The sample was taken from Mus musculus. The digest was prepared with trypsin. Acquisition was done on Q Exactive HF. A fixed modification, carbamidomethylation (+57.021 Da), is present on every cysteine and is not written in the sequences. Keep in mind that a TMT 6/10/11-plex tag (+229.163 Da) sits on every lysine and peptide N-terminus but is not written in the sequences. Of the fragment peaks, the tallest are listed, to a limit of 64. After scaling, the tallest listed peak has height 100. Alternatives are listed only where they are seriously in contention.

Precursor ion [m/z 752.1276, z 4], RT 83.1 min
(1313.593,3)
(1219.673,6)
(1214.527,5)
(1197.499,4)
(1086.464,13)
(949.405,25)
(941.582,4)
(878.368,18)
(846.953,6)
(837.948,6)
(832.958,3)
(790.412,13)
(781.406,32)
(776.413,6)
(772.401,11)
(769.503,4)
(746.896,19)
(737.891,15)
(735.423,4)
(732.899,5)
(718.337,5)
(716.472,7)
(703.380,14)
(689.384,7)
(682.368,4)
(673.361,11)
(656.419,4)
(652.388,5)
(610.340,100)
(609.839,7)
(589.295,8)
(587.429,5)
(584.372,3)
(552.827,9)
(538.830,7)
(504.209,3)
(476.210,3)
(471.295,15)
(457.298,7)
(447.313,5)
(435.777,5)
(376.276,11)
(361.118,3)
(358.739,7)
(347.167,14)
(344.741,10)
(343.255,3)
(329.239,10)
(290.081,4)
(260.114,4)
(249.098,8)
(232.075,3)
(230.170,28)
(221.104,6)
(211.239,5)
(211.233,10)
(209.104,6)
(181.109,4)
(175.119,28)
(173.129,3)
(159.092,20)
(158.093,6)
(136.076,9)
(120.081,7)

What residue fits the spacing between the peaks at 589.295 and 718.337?
The residue mass of glutamate (E) is 129.043, which matches the gap of 129.042.

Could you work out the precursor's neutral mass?
Subtract 1.00728 from the m/z and multiply the result by 4: 3004.481 Da.

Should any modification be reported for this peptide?
No, none.

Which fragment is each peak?
y1 175.119 | y3 347.167 | y4 476.210 | y5 589.295 | y6 718.337 | y7 878.368 | y8 949.405 | y9 1086.464 | y10 1214.527 | y11 1313.593 | b1 587.429 | b2 716.472 | b2++ 358.739 | b4++ 435.777 | b5 941.582 | b5++ 471.295 | b6++ 552.827 | b7 1219.673 | b7++ 610.340 | b8++ 703.380 | b9++ 746.896 | b10++ 790.412 | b11++ 846.953 | y1-NH3 158.093 | y10-NH3 1197.499 | b9-H2O++ 737.891 | b10-H2O++ 781.406 | b11-H2O++ 837.948 | int. HA-CO 181.109 | int. HA 209.104 | int. AC 232.075 | int. CE 290.081 | int. ACE 361.118 | int. PGAYD 504.209 | Imm-Y 136.076 | Imm-W 159.092 | intact tag 230.170

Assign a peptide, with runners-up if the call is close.
1) KEPGAYDWSSIVQHACELEGDR, 0.99